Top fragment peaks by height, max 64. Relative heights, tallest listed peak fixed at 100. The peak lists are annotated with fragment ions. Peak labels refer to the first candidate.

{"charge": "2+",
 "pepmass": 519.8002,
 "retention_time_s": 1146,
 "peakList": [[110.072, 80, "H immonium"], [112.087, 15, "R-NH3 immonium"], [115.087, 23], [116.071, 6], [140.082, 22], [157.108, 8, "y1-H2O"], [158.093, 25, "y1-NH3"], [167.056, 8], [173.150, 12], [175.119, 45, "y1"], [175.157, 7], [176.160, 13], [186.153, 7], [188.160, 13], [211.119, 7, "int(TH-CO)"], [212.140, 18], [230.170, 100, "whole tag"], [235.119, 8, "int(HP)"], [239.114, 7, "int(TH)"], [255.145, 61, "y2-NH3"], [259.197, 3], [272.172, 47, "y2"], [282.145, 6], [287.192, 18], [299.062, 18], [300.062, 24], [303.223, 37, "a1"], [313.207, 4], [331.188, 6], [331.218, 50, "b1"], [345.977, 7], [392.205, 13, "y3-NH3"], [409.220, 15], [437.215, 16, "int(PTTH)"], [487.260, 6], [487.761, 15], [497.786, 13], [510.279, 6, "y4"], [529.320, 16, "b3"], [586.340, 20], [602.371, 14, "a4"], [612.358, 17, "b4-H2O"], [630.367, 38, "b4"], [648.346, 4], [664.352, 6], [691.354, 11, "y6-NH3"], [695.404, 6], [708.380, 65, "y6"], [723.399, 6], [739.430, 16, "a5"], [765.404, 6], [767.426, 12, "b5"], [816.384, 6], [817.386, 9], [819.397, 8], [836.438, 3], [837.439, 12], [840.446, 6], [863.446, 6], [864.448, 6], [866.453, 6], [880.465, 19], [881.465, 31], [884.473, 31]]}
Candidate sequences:
#1 (+229.16)-TPTTHPR [0.98]
Molecular formula: C42[13C]4H76N13[15N]O13 | Precursor mass error: +3.6 ppm | Matched intensity: 61% | From protein: Muscular LMNA-interacting protein (Mlip, Q5FW52) | Species: Mus musculus | Observed mass: 1037.586 Da

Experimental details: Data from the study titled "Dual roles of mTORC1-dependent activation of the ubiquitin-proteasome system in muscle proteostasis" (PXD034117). Sample origin: Mus musculus. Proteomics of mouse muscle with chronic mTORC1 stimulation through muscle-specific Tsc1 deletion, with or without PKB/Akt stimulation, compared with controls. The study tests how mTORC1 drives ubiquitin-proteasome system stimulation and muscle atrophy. Conditions of this sample: material: skeletal muscle. Proteins were subjected to digestion with trypsin. These spectra were measured on Q Exactive HF.